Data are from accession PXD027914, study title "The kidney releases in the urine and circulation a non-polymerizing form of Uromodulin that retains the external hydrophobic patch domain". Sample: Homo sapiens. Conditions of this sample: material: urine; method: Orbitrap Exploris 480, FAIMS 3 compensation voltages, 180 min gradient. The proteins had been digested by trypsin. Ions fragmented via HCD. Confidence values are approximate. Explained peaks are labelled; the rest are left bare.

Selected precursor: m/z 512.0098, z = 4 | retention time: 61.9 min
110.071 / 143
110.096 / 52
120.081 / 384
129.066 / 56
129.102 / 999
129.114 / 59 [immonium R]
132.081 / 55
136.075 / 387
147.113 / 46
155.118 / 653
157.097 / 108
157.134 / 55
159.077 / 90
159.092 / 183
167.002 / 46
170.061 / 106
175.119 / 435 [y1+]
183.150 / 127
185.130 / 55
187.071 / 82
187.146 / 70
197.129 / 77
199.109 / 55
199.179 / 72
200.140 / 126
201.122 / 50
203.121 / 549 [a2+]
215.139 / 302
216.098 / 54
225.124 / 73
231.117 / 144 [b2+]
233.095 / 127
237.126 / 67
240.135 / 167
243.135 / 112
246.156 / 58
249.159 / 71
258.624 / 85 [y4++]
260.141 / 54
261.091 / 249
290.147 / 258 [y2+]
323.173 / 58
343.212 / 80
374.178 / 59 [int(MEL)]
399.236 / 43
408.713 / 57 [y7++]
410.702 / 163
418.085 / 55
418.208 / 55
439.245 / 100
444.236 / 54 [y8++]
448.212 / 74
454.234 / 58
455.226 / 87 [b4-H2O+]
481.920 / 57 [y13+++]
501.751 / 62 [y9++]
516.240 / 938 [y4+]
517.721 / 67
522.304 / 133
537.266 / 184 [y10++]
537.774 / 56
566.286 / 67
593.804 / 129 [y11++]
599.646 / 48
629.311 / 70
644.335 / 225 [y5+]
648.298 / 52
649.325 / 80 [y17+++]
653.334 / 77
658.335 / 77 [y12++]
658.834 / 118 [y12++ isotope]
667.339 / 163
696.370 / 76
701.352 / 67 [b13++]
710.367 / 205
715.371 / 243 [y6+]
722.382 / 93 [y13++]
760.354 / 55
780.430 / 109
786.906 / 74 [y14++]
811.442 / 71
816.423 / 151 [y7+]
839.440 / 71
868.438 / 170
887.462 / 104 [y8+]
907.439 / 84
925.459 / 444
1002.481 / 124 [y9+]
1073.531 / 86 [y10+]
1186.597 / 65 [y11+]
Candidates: {"VMELEKEIAN[Deamidated]ATAKPEDR": "secure, 99%"}
Mods: deamidation on N10; Elemental formula: C86H145N23O32S; Theoretical neutral mass: 2044.0147 Da; Precursor mass error: -2.2 ppm; Matched intensity: 36%; Cleavages seen: 15 of 17; Protein: Neprilysin (MME, P08473); Organism: Homo sapiens; Order not shown by the fragments: E3-L4, P15-E16